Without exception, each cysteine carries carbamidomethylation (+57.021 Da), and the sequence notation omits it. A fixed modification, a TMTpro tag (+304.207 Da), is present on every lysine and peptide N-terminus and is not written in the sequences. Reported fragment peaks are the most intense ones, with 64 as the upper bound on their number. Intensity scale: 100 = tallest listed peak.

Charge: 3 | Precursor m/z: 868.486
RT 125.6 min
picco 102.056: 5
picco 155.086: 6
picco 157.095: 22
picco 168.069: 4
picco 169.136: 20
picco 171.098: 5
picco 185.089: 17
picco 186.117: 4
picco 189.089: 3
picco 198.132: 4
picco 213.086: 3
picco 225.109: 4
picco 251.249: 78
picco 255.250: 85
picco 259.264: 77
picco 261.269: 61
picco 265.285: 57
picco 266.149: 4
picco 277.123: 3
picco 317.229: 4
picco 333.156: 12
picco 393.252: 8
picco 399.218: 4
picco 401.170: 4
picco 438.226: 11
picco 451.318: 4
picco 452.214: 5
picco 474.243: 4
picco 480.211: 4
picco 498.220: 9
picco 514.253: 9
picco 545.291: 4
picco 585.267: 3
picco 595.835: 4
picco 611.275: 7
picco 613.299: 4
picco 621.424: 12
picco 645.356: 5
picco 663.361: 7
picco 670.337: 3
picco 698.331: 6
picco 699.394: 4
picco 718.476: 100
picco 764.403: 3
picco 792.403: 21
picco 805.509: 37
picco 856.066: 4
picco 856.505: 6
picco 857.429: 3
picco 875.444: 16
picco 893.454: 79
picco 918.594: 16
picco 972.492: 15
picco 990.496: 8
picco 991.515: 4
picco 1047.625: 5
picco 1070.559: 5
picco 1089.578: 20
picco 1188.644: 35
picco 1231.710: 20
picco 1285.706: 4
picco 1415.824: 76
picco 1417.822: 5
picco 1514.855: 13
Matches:
1. GVDSETPVVPSPSEISPGLK - 99%
PTMs: only the fixed ones; Molecular formula: C103[13C]14H193N23[15N]4O38; Theoretical neutral mass: 2602.4351 Da; Backbone bonds with an ion: 14 of 19; Source protein: Nucleolar protein 1 (Nop2, G3GUM9); Protein positions: 703-722; Organism: Cricetulus griseus; Neutral mass: 2602.436 Da
Identified fragments:
picco 102.056: 5 <immonium E>
picco 155.086: 6 <n/a>
picco 157.095: 22 <n/a>
picco 168.069: 4 <n/a>
picco 169.136: 20 <n/a>
picco 171.098: 5 <n/a>
picco 185.089: 17 <n/a>
picco 186.117: 4 <n/a>
picco 189.089: 3 <n/a>
picco 198.132: 4 <n/a>
picco 213.086: 3 <n/a>
picco 225.109: 4 <n/a>
picco 251.249: 78 <n/a>
picco 255.250: 85 <n/a>
picco 259.264: 77 <n/a>
picco 261.269: 61 <n/a>
picco 265.285: 57 <n/a>
picco 266.149: 4 <n/a>
picco 277.123: 3 <n/a>
picco 317.229: 4 <n/a>
picco 333.156: 12 <n/a>
picco 393.252: 8 <n/a>
picco 399.218: 4 <n/a>
picco 401.170: 4 <n/a>
picco 438.226: 11 <n/a>
picco 451.318: 4 <y1>
picco 452.214: 5 <n/a>
picco 474.243: 4 <n/a>
picco 480.211: 4 <n/a>
picco 498.220: 9 <internal PSPSE>
picco 514.253: 9 <internal PSEIS>
picco 545.291: 4 <n/a>
picco 585.267: 3 <n/a>
picco 595.835: 4 <n/a>
picco 611.275: 7 <n/a>
picco 613.299: 4 <n/a>
picco 621.424: 12 <y3>
picco 645.356: 5 <b4-H2O>
picco 663.361: 7 <b4>
picco 670.337: 3 <n/a>
picco 698.331: 6 <n/a>
picco 699.394: 4 <y11-H2O²⁺>
picco 718.476: 100 <y4>
picco 764.403: 3 <n/a>
picco 792.403: 21 <b5>
picco 805.509: 37 <y5>
picco 856.066: 4 <n/a>
picco 856.505: 6 <n/a>
picco 857.429: 3 <n/a>
picco 875.444: 16 <b6-H2O>
picco 893.454: 79 <b6>
picco 918.594: 16 <y6>
picco 972.492: 15 <b7-H2O>
picco 990.496: 8 <b7>
picco 991.515: 4 <n/a>
picco 1047.625: 5 <y7>
picco 1070.559: 5 <n/a>
picco 1089.578: 20 <b8>
picco 1188.644: 35 <b9>
picco 1231.710: 20 <y9>
picco 1285.706: 4 <b10>
picco 1415.824: 76 <y11>
picco 1417.822: 5 <n/a>
picco 1514.855: 13 <y12>

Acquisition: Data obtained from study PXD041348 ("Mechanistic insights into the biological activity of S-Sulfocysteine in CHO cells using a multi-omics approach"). Sample origin: Cricetulus griseus. The sample: run type: fraction series; strain: CHO-K1 GS; material: cells; extract: tryptic peptides, high pH reversed-phase fraction; fraction: fraction 2. Digested with trypsin. What were the spectra measured on? timsTOF Pro.